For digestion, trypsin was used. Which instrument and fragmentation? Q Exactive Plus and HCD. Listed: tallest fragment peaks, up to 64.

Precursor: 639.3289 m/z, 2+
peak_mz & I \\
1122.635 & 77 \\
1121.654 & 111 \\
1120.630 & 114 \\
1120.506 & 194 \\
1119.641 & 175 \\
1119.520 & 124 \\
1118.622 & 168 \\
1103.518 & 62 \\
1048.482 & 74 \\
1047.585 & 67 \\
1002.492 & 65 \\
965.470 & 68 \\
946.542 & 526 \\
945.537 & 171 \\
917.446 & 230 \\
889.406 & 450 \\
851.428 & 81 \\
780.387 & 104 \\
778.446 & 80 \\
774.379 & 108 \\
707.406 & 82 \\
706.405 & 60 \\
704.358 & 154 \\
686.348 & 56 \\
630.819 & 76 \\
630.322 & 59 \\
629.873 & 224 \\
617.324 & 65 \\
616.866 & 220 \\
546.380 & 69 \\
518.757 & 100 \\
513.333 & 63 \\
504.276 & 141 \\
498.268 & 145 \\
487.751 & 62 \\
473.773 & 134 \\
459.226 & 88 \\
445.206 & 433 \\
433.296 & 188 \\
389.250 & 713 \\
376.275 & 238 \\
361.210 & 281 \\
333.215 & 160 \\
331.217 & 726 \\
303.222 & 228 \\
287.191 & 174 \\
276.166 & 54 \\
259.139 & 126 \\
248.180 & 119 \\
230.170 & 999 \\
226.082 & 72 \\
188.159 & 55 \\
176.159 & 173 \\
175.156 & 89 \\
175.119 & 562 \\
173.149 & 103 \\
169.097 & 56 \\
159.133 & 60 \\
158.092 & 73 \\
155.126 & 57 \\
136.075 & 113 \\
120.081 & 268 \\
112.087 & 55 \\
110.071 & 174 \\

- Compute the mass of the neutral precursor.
  1276.643 Da, from (m/z − 1.00728) × 2.

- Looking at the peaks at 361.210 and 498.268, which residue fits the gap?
  The gap is 137.058, which matches histidine (H), residue mass 137.059.

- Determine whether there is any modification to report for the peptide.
  Yes. Modification(s): a TMT 6/10/11-plex tag on the N-terminus.

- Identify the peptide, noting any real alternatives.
  [TMT6plex]-MHFEDITR
How sure: high, 99%

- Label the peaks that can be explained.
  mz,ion
110.07,immonium H
112.09,immonium R-NH3
120.08,immonium F
158.09,y1-NH3+
175.12,y1+
230.17,intact tag
259.14,y2-NH3+
276.17,y2+
333.22,a1+
361.21,b1+
389.25,y3+
445.21,b5++
459.23,y7++
498.27,b2+
504.28,y4+
630.32,p-H2O++
630.82,p-NH3++
774.38,b4+
780.39,y6+
889.41,b5+
917.45,y7+
1002.49,b6+